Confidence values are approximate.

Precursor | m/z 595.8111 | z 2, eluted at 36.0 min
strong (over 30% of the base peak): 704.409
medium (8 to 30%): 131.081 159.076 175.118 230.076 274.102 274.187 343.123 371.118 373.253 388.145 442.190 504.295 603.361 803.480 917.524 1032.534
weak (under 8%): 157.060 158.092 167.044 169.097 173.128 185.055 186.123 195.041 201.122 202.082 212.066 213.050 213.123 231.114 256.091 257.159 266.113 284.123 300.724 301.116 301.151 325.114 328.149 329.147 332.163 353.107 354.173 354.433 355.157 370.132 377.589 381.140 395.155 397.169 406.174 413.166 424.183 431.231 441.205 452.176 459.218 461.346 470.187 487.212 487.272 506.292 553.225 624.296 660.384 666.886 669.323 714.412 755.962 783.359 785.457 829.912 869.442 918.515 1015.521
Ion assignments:
mz,ion
175.118,y1 +R
274.187,y2 +V
373.253,y3 +V
504.295,y4 +M
603.361,y5 +V
704.409,y6 +T
803.480,y7 +V
917.524,y8 +N
159.076,b2 +SA
274.102,b3 +D
388.145,b4 +N
487.212,b5 +V
158.092,y1-NH3
257.159,y2-NH3
487.272,y4-NH3
1015.521,y9-NH3
256.091,b3-H2O
370.132,b4-H2O
371.118,b4-NH3
470.187,b5-NH3
669.323,b7-H2O
131.081,a2
459.218,a5
173.128,internal VT-CO
201.122,internal VT
202.082,internal DN-CO
230.076,internal DN
231.114,internal VM
301.116,internal ADN
332.163,internal TVM
431.231,internal VTVM
Proposed peptide: SADNVTVMVVR
Estimated probability: 99%
Elemental formula: C49H87N15O17S
Calculated mass: 1189.6125 Da
Intensity explained: 74%
Backbone bonds with an ion: 9 of 10
Protein match: Integrin-linked kinase-associated serine/threonine phosphatase 2C (ILKAP, Q9H0C8)
Location: 379-389
Taxon: Homo sapiens
Residues whose order the peaks leave open: S1-A2

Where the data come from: Species sampled: Homo sapiens. Frag. method: HCD.